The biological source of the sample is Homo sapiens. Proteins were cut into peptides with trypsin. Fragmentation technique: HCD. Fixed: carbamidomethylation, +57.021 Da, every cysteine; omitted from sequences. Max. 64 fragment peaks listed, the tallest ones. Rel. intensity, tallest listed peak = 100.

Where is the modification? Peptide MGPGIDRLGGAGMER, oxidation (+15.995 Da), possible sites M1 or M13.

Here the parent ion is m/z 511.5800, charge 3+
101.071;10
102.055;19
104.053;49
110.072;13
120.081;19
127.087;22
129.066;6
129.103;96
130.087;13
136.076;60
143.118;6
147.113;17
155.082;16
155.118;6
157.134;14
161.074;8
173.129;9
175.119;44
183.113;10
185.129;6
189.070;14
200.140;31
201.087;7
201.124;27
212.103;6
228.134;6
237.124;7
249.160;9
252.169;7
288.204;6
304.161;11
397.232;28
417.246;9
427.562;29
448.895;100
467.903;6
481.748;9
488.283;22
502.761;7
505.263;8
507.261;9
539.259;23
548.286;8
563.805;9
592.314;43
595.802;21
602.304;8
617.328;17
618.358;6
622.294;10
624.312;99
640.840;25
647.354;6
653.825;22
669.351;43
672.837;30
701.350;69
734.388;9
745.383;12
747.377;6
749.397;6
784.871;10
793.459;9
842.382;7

Localized to M13: MGPGIDRLGGAGM[+15.9949]ER. Judged by y(12)++ at 624.312, y(13)++ at 672.837 and y(14)++ at 701.350, the fit is to M13 and not to M1.

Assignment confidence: confident
Peak labels: 102.055 is immonium E, 104.053 is immonium M, 161.074 is a(2), 175.119 is y(1), 189.070 is b(2), 212.103 is int(GPG), 228.134 is int(LGG), 304.161 is y(2), 448.895 is y(13)+++, 467.903 is y(14)+++, 481.748 is y(9)++, 507.261 is y(10)-CH4SO++, 539.259 is y(10)++, 563.805 is y(11)-CH4SO++, 592.314 is y(12)-CH4SO++, 595.802 is y(11)++, 624.312 is y(12)++, 640.840 is y(13)-CH4SO++, 669.351 is y(14)-CH4SO++, 672.837 is y(13)++, 701.350 is y(14)++